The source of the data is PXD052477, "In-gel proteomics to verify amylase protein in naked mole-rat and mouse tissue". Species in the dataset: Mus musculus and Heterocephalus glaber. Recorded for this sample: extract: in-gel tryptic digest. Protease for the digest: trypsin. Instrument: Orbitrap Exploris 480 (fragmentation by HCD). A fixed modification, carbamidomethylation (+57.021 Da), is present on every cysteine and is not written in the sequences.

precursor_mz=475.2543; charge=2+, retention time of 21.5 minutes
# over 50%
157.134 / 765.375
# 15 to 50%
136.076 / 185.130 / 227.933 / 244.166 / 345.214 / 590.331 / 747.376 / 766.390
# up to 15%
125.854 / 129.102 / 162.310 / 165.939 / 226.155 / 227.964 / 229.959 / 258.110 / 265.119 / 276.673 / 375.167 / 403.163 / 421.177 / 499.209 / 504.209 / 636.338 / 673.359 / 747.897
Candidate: AIEQYTPK (very strong)
Molecular formula: C43H68N10O14 | Matched intensity: 65% | Bond coverage: 4 of 7 | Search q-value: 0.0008 | Measured neutral mass: 948.494 Da
Marked peaks: 129.102 y1-H2O, 136.076 imm(Y), 157.134 a2, 185.130 b2, 226.155 y2-H2O, 244.166 y2, 258.110 int EQ, 265.119 int YT, 345.214 y3, 403.163 int EQY-H2O, 421.177 int EQY, 636.338 y5, 747.376 y6-H2O, 765.375 y6